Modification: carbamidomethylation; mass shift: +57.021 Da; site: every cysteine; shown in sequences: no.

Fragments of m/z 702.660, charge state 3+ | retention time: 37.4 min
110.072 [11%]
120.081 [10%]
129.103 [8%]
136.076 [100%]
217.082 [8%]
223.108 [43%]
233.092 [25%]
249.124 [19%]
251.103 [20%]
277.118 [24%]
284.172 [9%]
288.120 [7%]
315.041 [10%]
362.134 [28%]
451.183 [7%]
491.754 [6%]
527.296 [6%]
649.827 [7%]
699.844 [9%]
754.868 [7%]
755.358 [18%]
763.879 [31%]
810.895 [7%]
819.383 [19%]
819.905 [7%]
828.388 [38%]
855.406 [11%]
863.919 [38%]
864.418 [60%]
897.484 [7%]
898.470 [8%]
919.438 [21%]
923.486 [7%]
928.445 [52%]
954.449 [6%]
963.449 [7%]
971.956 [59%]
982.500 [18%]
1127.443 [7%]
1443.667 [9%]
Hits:
  YSEAEQTDEELREEIHK - 0.99
PTMs: none
Calculated monoisotopic mass: 2104.9549 Da
Intensity explained: 73%
Bonds covered: 7 of 16
Protein match: Mitochondrial Rho GTPase 2 (RHOT2, Q8IXI1)
Protein positions: 58-74
Taxon: Homo sapiens
Interpreted peaks: {"y2 +HK": 284.17, "y11(2+)": 699.84, "y12(2+) +Q": 763.88, "y14(2+) +AE": 863.92, "y15(2+) +E": 928.45, "y16(2+) +S": 971.96, "b2 +YS": 251.10, "b4 +EA": 451.18, "y1-H2O": 129.10, "y12-H2O(2+)": 754.87, "y12-NH3(2+)": 755.36, "y14-NH3(2+)": 855.41, "y15-H2O(2+)": 919.44, "y16-NH3(2+)": 963.45, "b2-H2O": 233.09, "b3-H2O": 362.13, "a2": 223.11, "internal-SE": 217.08, "internal-SEA": 288.12, "immonium H": 110.07, "immonium Y": 136.08, "y14(2+)+i": 864.42}

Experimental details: Sample origin: Homo sapiens. Fragmentation was carried out by HCD.